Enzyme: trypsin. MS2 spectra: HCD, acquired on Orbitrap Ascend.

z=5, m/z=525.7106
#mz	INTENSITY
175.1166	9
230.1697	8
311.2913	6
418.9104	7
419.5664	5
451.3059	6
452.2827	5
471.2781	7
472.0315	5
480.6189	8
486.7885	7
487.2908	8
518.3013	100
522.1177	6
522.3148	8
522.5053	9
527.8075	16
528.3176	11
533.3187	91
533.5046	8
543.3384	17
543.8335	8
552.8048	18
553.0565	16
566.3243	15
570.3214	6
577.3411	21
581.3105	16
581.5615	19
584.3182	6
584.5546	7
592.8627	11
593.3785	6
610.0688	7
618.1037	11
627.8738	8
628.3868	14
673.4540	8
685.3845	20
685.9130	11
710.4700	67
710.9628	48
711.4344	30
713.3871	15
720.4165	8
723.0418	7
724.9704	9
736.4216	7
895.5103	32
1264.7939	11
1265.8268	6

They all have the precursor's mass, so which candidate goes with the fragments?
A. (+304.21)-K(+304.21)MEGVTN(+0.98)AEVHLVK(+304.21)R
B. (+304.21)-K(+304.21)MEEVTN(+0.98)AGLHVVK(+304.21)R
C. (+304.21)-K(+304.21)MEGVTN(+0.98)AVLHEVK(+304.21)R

(+304.21)-K(+304.21)MEGVTN(+0.98)AVLHEVK(+304.21)R, candidate C. b and y ions matched: 8 for A, 1 for B and 10 for C.

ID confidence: 0.95
Assigned peaks:
| m/z | ion |
|---|---|
| 895.5103 | b11^2 |
| 577.3411 | b5^2 |
| 685.3845 | b7^2 |
| 543.3384 | y6^2 |
| 527.8075 | b4^2 |
| 628.3868 | y8^2 |
| 592.8627 | y7^2 |
| 685.9130 | y9^2 |
| 175.1166 | y1 |
| 627.8738 | b6^2 |
| 522.3148 | precursor-NH3^5 |
| 487.2908 | y5^2+i |
| 736.4216 | y10^2 |
| 486.7885 | y5^2 |
| 522.1177 | precursor-H2O^5 |